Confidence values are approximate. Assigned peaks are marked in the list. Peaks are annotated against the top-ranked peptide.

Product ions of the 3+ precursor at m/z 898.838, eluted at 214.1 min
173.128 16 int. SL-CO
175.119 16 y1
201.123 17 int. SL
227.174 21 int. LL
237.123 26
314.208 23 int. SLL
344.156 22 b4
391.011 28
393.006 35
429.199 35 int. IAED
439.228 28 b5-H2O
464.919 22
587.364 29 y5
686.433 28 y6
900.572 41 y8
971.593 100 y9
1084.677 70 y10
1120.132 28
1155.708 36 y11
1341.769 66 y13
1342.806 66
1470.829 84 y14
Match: AGQSLLIIAEDIEGEALATLVVNKAR (prob. 90%)
Modifications: none | Chemical formula: C118H204N32O39 | Monoisotopic mass: 2693.4963 Da | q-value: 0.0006 | Measured neutral mass: 2693.492 Da

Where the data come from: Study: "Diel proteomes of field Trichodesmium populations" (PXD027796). Recorded for this sample: organism: Trichodesmium; material: colonies of mixed morphology; setting: open ocean surface, subtropical Atlantic; extract: SDS protein extract, tryptic digest. Digestion: trypsin. Analysis was carried out on Q Exactive HF.